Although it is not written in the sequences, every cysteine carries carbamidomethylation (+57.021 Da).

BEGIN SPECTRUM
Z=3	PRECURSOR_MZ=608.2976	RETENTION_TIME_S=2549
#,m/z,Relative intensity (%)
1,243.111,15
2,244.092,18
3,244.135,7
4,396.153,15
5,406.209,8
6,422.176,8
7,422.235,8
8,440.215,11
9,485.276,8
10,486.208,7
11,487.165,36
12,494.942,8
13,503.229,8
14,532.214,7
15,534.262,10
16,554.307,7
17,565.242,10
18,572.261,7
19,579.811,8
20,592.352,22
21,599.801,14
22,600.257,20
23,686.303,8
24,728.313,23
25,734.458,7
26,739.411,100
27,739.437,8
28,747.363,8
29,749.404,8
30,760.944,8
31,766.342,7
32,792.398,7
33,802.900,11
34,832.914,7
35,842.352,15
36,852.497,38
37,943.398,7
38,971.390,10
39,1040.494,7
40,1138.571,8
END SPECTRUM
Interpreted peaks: y(3) +FQK at 422.235 | y(5) +GL at 592.352 | y(6) +F at 739.411 | y(7) +I at 852.497 | b(3) +YCY at 487.165 | b(4) +L at 600.257 | b(5) +Q at 728.313 | b(6) +N at 842.352 | b(7) +E at 971.390 | a(7) at 943.398 | int(QN) at 243.111 | int(NE) at 244.092 | int(CYLQ) at 565.242
Call: YCYLQNEIFGLFQK
P(correct): 99%
Molecular formula: C86H123N19O23S
Monoisotopic mass: 1821.8760 Da
Error: -2.8 ppm
Matched intensity: 59%
Bond coverage: 8 of 13
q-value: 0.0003
Organism: Mus musculus
Measured neutral mass: 1821.871 Da

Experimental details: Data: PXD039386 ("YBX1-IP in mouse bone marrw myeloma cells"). Taxon: Mus musculus. The sample: material: bone marrow myeloma cells; treatment: immunoprecipitation with anti-YBX1 antibody; extract: YBX1 immunoprecipitate, in-gel trypsin digest. Proteins were subjected to digestion with trypsin. Fragmentation by CID; spectra measured on Q Exactive HF.